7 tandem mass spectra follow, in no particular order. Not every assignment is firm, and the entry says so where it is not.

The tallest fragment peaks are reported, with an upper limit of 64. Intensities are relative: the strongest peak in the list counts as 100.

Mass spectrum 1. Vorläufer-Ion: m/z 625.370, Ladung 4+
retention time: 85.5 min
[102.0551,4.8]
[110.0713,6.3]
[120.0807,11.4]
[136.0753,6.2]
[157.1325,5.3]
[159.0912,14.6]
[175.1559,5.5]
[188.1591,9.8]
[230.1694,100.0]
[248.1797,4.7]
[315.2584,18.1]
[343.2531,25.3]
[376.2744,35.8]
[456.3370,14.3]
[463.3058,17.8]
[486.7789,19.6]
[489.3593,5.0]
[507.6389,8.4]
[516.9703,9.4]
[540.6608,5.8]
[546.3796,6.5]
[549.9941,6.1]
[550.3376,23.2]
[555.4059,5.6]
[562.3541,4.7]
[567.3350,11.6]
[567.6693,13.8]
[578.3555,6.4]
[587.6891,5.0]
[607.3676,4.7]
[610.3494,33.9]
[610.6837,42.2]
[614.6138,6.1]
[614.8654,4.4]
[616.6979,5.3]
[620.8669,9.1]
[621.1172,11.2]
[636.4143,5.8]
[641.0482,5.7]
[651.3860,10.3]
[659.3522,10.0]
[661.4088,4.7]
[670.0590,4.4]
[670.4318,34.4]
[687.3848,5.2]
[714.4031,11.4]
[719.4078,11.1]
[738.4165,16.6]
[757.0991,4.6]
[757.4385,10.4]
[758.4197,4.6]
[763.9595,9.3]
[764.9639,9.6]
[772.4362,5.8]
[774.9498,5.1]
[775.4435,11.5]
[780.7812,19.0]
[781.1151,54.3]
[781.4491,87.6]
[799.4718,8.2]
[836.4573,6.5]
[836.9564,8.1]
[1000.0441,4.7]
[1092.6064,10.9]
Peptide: (+229.16)-IIVDELK(+229.16)QEVISTSSK(+229.16) with a sodium ion in place of a proton (+21.982 Da); the site is not settled (confidence 0.90)
Peak labels: 102.0551 imm. E, 230.1694 whole tag, 315.2584 a1, 343.2531 b1, 376.2744 y1, 456.3370 b2, 463.3058 y2, 550.3376 y3, 555.4059 b3, 567.3350 y11+++, 567.6693 y11+++ isotope, 610.3494 y12+++, 610.6837 y12+++ isotope, 620.8669 precursor-H2O++++, 621.1172 precursor-NH3++++, 651.3860 y4, 670.4318 b4, 719.4078 y15+++, 738.4165 y5, 774.9498 b9++, 799.4718 b5

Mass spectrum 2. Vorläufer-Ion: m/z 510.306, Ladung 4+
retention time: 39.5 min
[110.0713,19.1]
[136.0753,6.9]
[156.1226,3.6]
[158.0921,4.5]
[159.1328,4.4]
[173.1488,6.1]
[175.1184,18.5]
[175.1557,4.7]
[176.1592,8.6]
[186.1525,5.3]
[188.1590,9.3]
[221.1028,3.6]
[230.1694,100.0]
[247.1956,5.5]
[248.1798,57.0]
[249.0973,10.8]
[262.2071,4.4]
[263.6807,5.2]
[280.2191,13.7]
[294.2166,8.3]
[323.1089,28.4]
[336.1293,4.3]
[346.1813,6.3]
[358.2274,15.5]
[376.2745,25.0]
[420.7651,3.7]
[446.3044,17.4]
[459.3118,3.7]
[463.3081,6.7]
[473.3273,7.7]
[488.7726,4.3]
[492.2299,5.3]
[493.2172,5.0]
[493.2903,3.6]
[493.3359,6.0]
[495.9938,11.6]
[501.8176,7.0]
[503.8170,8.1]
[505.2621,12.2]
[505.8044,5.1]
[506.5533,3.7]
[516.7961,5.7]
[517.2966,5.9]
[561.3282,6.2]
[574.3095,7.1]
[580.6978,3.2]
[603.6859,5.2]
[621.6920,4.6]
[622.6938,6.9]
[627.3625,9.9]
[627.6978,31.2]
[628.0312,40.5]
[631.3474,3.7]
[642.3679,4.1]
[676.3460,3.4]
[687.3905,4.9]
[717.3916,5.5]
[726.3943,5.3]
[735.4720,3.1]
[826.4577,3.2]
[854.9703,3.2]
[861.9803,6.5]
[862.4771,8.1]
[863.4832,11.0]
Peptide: (+229.16)-K(+229.16)W(+15.99)QDDTGK(+229.16)K(+229.16) (confidence 0.40)
Peak labels: 230.1694 whole tag, 294.2166 b1++, 376.2745 y1, 446.3044 y4++, 503.8170 y5++, 505.8044 precursor-H2O++++, 516.7961 b4++, 517.2966 b4++ isotope, 561.3282 y6++, 574.3095 b5++, 717.3916 y8-H2O++, 726.3943 y8++

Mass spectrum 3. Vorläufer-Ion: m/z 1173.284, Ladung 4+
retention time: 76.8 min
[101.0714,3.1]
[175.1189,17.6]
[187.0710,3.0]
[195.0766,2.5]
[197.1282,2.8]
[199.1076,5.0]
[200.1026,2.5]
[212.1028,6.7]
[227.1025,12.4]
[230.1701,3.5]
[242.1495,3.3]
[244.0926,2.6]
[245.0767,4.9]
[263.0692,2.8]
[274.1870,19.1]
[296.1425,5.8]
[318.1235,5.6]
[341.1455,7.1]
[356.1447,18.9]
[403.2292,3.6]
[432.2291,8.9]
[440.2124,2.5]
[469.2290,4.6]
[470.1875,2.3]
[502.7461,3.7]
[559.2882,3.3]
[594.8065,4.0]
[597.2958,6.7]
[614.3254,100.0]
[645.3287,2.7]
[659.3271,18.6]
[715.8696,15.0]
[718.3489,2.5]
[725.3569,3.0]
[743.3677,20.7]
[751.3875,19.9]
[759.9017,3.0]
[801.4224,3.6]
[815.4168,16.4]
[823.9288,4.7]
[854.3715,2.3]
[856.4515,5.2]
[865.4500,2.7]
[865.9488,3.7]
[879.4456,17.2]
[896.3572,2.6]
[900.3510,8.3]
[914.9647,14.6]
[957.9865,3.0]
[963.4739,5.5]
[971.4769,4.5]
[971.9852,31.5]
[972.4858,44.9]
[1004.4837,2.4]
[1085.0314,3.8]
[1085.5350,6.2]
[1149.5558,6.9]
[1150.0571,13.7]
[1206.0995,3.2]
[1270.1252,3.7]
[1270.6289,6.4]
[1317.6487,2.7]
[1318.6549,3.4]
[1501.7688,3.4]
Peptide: (+229.16)-SDASREELAELAQQANPEEIQLGEDEDEDEM(+15.99)DLEPNEVR isolated at M+2 (confidence 0.98)
Formula: C188[13C]4H304N51[15N]O82S; Intensity explained: 90%; Bonds covered: 22 of 38; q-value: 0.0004
Peak labels: 101.0714 imm. Q, 175.1189 y1, 187.0710 internal DA, 199.1076 internal PE-CO, 200.1026 internal AQ, 212.1028 internal NP, 227.1025 internal PE, 230.1701 whole tag, 242.1495 internal IQ, 244.0926 internal NE, 245.0767 internal ED, 263.0692 internal M(+15.99)D, 274.1870 y2, 341.1455 internal NPE, 356.1447 internal PEE, 403.2292 y3, 432.2291 b2, 440.2124 internal PNEV, 469.2290 internal PEEI, 470.1875 internal NPEE, 502.7461 b7++, 559.2882 b8++, 594.8065 b9++, 597.2958 y5-NH3, 614.3254 y5, 659.3271 b10++, 715.8696 b11++, 725.3569 y6-H2O, 743.3677 y6, 751.3875 b12++, 815.4168 b13++, 856.4515 y7, 879.4456 b14++, 914.9647 b15++, 963.4739 b16-NH3++, 971.4769 y8, 971.9852 b16++, 972.4858 b16++ isotope, 1004.4837 b7, 1085.0314 b18++, 1085.5350 b18++ isotope, 1149.5558 b19++, 1150.0571 b19++ isotope, 1206.0995 b20++, 1270.1252 b21++, 1270.6289 b21++ isotope, 1317.6487 b10, 1318.6549 b10 isotope, 1501.7688 b12

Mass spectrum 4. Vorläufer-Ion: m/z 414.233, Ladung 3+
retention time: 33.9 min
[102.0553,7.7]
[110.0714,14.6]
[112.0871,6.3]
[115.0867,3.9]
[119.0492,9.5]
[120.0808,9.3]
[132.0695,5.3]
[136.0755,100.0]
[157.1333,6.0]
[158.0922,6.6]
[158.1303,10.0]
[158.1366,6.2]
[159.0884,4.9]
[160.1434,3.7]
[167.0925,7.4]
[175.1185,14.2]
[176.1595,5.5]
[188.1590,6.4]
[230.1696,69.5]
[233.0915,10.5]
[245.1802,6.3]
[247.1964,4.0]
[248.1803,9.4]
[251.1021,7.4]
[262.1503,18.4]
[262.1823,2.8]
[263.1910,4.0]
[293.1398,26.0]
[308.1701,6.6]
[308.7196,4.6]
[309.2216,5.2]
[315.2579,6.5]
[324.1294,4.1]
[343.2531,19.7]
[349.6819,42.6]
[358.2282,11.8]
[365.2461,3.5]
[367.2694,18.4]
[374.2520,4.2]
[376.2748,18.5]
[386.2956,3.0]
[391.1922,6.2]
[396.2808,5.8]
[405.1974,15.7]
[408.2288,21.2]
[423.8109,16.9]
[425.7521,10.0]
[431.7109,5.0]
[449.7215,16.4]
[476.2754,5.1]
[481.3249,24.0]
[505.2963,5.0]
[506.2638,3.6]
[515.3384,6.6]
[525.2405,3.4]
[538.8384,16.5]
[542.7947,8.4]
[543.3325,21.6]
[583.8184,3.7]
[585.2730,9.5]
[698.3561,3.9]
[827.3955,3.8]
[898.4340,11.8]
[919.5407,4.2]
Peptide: (+229.16)-IAEIH(+57.02)ESR (confidence 0.90)
Formula: C50[13C]4H90N15[15N]O17; Intensity explained: 48%; Bonds covered: 7 of 7; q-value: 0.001
Peak labels: 102.0553 imm. E, 110.0714 imm. H, 112.0871 imm. R-NH3, 158.0922 y1-NH3, 175.1185 y1, 230.1696 whole tag, 262.1503 y2, 293.1398 y4++, 315.2579 a1, 343.2531 b1, 349.6819 y5++, 386.2956 a2, 391.1922 y3, 396.2808 b2-H2O, 405.1974 y6-H2O++, 408.2288 precursor-H2O+++, 425.7521 b5++, 449.7215 y7++, 515.3384 a3, 543.3325 b3, 585.2730 y4, 698.3561 y5, 827.3955 y6, 898.4340 y7

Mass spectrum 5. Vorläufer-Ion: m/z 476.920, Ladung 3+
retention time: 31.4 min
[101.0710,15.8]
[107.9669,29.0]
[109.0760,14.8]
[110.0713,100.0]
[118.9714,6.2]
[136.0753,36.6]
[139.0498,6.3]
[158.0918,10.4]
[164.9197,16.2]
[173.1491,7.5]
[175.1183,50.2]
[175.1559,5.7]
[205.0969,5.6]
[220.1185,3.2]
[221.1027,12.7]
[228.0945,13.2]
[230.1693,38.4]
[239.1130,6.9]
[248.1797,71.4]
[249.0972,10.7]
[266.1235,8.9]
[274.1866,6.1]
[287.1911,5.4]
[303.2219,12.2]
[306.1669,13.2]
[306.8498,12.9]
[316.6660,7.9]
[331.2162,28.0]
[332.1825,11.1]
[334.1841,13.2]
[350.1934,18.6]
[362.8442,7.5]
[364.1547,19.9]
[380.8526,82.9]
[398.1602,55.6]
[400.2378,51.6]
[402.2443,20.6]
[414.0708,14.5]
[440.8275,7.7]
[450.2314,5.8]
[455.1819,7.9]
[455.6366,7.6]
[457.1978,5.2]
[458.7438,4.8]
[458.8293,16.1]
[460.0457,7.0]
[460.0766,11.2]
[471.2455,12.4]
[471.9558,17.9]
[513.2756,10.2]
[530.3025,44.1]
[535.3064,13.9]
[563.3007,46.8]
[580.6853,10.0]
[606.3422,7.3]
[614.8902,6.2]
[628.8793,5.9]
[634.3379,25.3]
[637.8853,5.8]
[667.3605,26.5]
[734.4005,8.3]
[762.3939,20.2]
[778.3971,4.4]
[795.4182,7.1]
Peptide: (+229.16)-TS(-18.01)YAQHQQVR (confidence 0.85)
Formula: C59[13C]4H98N19[15N]O18; Intensity explained: 52%; Bonds covered: 9 of 9; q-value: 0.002
Peak labels: 101.0710 imm. Q, 110.0713 imm. H, 136.0753 imm. Y, 158.0918 y1-NH3, 175.1183 y1, 230.1693 whole tag, 266.1235 internal QH, 274.1866 y2, 303.2219 a1, 331.2162 b1, 334.1841 y5++, 400.2378 b2, 402.2443 y3, 450.2314 b6++, 471.2455 precursor-NH3+++, 513.2756 y4-NH3, 530.3025 y4, 535.3064 a3, 563.3007 b3, 606.3422 a4, 634.3379 b4, 667.3605 y5, 734.4005 a5, 762.3939 b5, 778.3971 y6-NH3, 795.4182 y6

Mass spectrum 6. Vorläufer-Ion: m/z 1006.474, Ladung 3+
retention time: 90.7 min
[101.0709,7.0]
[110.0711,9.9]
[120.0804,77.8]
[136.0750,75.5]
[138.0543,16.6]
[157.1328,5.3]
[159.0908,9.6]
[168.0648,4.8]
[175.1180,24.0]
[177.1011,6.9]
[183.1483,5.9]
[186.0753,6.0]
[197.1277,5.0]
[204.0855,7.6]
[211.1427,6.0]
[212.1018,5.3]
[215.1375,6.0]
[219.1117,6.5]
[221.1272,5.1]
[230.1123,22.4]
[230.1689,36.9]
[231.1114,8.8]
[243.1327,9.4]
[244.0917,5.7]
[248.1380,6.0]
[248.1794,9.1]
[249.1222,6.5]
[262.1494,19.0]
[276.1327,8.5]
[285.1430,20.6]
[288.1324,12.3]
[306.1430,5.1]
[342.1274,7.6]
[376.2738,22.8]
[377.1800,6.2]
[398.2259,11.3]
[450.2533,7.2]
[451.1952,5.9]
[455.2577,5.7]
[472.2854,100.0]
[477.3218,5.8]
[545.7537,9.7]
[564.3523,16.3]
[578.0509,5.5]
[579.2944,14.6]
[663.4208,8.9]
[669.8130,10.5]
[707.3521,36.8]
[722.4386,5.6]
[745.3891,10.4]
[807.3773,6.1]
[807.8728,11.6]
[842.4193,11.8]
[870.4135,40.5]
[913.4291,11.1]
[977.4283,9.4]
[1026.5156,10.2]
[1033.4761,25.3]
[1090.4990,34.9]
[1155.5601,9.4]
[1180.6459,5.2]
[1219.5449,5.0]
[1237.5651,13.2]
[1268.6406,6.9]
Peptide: (+229.16)-GYEQYYGFTQFALELNEM(+15.99)DPLSR isolated at M+1 (confidence 0.95)
Formula: C134[13C]4H199N30[15N]O43S; Intensity explained: 74%; Bonds covered: 12 of 22; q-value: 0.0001
Peak labels: 101.0709 imm. Q, 120.0804 imm. F, 136.0750 imm. Y, 175.1180 y1, 183.1483 internal PL-CO, 211.1427 internal PL, 212.1018 internal TQ-H2O, 215.1375 internal LE-CO, 219.1117 internal FA, 221.1272 internal FT-CO, 230.1123 internal TQ, 230.1689 whole tag, 231.1114 internal FT-H2O, 243.1327 internal LE, 244.0917 internal NE, 248.1380 internal QF-CO, 249.1222 internal FT, 262.1494 y2, 276.1327 internal QF, 288.1324 internal GFT-H2O, 306.1430 internal GFT, 377.1800 internal FTQ, 450.2533 b2, 455.2577 y4-NH3, 472.2854 y4, 579.2944 b3, 707.3521 b4, 842.4193 a5, 870.4135 b5, 913.4291 y8-CH4SO, 977.4283 y8, 1026.5156 y9-CH4SO, 1033.4761 b6, 1090.4990 b7, 1155.5601 y10-CH4SO, 1219.5449 y10, 1237.5651 b8, 1268.6406 y11-CH4SO

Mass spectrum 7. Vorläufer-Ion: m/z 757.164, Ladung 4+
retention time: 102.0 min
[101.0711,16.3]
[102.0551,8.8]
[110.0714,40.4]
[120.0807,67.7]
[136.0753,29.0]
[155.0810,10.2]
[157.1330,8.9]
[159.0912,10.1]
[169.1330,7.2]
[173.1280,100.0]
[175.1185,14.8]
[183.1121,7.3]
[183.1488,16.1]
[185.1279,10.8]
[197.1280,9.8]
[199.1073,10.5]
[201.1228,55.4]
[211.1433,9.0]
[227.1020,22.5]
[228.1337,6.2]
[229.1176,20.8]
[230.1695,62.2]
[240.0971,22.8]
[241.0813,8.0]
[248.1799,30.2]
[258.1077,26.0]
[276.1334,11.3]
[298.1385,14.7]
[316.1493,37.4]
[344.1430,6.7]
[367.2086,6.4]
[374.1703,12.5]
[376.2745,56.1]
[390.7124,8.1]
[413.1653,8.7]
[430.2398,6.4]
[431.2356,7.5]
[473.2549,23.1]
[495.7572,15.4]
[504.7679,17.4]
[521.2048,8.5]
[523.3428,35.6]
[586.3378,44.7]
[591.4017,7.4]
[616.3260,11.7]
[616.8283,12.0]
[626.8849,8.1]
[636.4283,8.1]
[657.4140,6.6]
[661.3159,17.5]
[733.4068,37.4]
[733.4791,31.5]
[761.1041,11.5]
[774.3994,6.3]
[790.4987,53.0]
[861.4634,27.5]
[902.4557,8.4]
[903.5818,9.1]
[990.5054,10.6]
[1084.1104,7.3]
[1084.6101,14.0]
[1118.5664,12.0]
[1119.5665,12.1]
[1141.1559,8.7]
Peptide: (+229.16)-QDIFQEQLAAIPEFM(+15.99)NLGPLFK(+229.16) isolated at M+2 (confidence 0.95)
Formula: C135[13C]8H221N29[15N]2O38S; Intensity explained: 42%; Bonds covered: 12 of 21; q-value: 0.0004
Peak labels: 101.0711 imm. Q, 102.0551 imm. E, 120.0807 imm. F, 230.1695 whole tag, 374.1703 internal PEF, 376.2745 y1, 473.2549 b2, 521.2048 internal PEFM(+15.99), 523.3428 y2, 586.3378 b3, 636.4283 y3, 733.4068 b4, 733.4791 y4, 790.4987 y5, 861.4634 b5, 903.5818 y6, 990.5054 b6, 1118.5664 b7, 1119.5665 b7 isotope

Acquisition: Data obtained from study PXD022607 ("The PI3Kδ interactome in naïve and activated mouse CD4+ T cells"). The sample is from Mus musculus. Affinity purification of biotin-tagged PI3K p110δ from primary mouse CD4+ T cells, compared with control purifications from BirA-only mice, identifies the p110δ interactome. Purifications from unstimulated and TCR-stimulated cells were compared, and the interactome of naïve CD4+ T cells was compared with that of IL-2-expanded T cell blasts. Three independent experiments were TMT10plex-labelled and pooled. Experimental condition: material: CD4+ T cell blasts; extract: streptavidin affinity purification; mixed: p110δ-AviTag vs control pull-down, unstimulated vs TCR-stimulated. Digest: trypsin. Instrument: Q Exactive Plus; fragmentation: HCD.